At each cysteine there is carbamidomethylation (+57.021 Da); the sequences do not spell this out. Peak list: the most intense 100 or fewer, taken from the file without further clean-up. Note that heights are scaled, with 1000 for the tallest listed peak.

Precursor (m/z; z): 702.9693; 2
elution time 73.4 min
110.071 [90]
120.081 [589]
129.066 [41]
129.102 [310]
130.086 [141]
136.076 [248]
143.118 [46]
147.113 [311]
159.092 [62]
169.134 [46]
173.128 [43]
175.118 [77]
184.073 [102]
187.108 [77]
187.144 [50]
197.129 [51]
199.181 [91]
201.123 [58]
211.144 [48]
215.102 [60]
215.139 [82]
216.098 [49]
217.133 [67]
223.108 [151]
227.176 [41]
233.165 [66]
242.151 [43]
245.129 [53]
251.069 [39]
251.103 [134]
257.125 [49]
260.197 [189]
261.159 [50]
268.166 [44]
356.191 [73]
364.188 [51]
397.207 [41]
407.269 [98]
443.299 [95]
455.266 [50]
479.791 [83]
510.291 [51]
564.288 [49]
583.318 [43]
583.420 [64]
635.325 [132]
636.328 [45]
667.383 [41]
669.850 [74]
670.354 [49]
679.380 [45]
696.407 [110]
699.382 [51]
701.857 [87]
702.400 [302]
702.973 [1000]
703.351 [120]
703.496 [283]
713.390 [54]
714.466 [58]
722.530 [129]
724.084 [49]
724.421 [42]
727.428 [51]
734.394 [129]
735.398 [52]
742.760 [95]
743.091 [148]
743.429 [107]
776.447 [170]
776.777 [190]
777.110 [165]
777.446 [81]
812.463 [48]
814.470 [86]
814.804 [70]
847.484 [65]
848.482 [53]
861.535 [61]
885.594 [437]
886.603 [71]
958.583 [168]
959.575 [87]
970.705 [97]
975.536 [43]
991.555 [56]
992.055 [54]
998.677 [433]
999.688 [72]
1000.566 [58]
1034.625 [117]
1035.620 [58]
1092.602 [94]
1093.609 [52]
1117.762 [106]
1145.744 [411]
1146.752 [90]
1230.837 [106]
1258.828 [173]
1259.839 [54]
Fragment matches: 147.113 is y1 | 260.197 is y2 | 407.269 is y3 | 722.530 is b6 | 885.594 is b7 | 443.299 is b7++ | 998.677 is b8 | 1145.744 is b9 | 1258.828 is b10 | 129.102 is y1-H2O | 130.086 is y1-NH3 | 1230.837 is a10 | 702.973 is precursor++ | 120.081 is immonium F | 136.076 is immonium Y | 886.603 is b7 iso1 | 999.688 is b8 iso1 | 1146.752 is b9 iso1 | 1259.839 is b10 iso1
Best match: IRIILLYIFLK
Estimated probability: 99%
Mods: none | Molecular formula: C72H121N15O13 | Calculated mass: 1403.9268 Da | Error: -2.0 ppm | Backbone bonds with an ion: 5 of 10 | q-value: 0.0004 | Source protein: Syntaxin-binding protein 1 (STXBP1, P61764)

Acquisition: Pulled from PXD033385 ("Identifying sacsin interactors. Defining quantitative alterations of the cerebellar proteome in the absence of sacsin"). Species in the dataset: Homo sapiens and Mus musculus. Sample details: strain: C57BL/6; material: cerebellum; genotype: Sacs knockout; extract: whole tissue lysate (8 M urea); method: Orbitrap Exploris 480. Protease for the digest: trypsin. Fragmentation mode: HCD.